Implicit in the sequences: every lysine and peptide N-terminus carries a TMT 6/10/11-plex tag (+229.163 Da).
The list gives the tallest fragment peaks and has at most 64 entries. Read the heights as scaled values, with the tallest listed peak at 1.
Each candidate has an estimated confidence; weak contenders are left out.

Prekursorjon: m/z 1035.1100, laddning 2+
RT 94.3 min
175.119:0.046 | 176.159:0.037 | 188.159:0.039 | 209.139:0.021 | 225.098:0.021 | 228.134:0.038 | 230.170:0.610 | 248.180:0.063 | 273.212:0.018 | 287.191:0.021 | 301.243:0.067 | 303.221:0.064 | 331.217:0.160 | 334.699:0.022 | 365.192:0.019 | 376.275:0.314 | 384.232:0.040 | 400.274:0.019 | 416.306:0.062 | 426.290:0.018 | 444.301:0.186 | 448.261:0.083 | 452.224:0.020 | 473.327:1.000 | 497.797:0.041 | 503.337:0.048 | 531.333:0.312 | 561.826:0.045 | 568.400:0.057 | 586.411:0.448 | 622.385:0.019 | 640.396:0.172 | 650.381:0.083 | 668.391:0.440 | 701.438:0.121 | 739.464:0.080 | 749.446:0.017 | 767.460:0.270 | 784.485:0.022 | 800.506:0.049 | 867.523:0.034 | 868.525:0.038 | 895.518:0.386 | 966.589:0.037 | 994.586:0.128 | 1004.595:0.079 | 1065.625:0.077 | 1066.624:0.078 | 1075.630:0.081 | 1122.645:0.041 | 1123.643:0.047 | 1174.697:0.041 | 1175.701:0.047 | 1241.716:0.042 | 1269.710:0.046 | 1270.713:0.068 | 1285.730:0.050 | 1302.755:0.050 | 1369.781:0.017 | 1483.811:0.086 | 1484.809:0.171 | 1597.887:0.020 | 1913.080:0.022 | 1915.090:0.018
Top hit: TLSHVQVAGFVDLPK (high)
Modifications: only the fixed ones
Molecular formula: C90[13C]8H159N21[15N]2O25
Theoretical neutral mass: 2068.2087 Da
Share of listed intensity explained: 89%
Bond coverage: 14 of 14
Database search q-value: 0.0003
Neutral mass: 2068.205 Da
Residues the ladder does not order: none
Assignments:
376.275  y1
473.327  y2
586.411  y3
701.438  y4
800.506  y5
1004.595  y7
1075.630  y8
1174.697  y9
1302.755  y10
331.217  b1
444.301  b2
531.333  b3
668.391  b4
767.460  b5
895.518  b6
994.586  b7
497.797  b7++
1065.625  b8
1122.645  b9
561.826  b9++
1269.710  b10
1483.811  b12
568.400  y3-H2O
1285.730  y10-NH3
426.290  b2-H2O
650.381  b4-H2O
749.446  b5-H2O
303.221  a1
416.306  a2
503.337  a3
640.396  a4
739.464  a5
867.523  a6
966.589  a7
1241.716  a10
225.098  internal SH
228.134  internal VQ
365.192  internal HVQ
452.224  internal SHVQ
230.170  intact tag
868.525  a6 13C
1066.624  b8 13C
1123.643  b9 13C
1175.701  y9 13C
1270.713  b10 13C

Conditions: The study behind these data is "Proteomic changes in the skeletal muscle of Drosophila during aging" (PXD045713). The sample comes from Drosophila melanogaster. Conditions of this sample: run type: fraction series; strain: w1118; material: thorax (skeletal muscle), male; mixed conditions: age 1 week and 8 weeks; fraction: 3. Peptides were produced with trypsin as the protease. Mass spectrometer: Orbitrap Fusion. Fragmentation method: HCD.